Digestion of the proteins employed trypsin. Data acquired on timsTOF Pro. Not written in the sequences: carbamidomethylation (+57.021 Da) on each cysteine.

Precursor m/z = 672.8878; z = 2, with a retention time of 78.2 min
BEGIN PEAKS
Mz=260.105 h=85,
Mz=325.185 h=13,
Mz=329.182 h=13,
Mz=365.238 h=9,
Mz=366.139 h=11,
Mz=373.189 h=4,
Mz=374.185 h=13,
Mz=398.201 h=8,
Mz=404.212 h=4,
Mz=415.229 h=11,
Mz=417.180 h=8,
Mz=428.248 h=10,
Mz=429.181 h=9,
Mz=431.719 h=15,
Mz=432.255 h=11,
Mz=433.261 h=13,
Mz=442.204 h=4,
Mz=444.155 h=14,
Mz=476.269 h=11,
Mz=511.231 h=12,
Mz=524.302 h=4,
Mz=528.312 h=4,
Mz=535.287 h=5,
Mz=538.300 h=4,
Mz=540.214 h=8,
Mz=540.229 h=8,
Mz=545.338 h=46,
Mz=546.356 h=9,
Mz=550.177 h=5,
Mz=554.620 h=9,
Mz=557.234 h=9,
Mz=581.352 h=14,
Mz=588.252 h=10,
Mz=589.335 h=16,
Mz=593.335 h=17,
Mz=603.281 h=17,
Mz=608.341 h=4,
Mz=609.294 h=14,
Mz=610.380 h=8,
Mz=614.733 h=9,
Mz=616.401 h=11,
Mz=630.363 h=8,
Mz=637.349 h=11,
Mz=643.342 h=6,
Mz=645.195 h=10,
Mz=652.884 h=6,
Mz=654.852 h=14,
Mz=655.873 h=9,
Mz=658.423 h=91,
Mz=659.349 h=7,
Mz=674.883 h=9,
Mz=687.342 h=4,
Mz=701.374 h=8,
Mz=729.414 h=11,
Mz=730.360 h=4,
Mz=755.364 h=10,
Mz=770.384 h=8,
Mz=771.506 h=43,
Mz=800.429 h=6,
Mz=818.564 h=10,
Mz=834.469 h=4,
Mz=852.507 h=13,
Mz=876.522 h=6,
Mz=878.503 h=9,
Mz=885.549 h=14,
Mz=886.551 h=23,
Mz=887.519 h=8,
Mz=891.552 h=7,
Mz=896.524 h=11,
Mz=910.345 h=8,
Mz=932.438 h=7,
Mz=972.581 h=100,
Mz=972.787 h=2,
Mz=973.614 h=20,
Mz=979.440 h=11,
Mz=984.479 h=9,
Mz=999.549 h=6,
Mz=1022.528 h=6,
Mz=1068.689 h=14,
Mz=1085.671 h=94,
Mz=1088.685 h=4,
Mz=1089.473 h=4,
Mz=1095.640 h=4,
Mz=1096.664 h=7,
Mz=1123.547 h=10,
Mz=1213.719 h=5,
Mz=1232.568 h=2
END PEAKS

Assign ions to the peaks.
m/z 432.255: y4
m/z 545.338: y5
m/z 658.423: y6
m/z 771.506: y7
m/z 885.549: y8
m/z 972.581: y9
m/z 1085.671: y10
m/z 1213.719: y11
m/z 260.105: b2
m/z 373.189: b3
m/z 687.342: b6
m/z 800.429: b7
m/z 415.229: y4-NH3
m/z 528.312: y5-NH3
m/z 557.234: b5-NH3
m/z 659.349: a6
m/z 329.182: int(QIS)
m/z 428.248: int(ISNI)

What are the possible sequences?
MQISNILISGLR 99%

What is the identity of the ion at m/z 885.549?
The identity of the m/z 885.549 peak is y8: the last 8 residues (NILISGLR), charge 1+.

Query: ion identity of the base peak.
The m/z 972.581 peak is y9, meaning the last 9 residues (SNILISGLR), charge 1+.

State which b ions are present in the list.
b2, b3, b6 and b7.

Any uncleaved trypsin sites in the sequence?
Missed cleavages: none.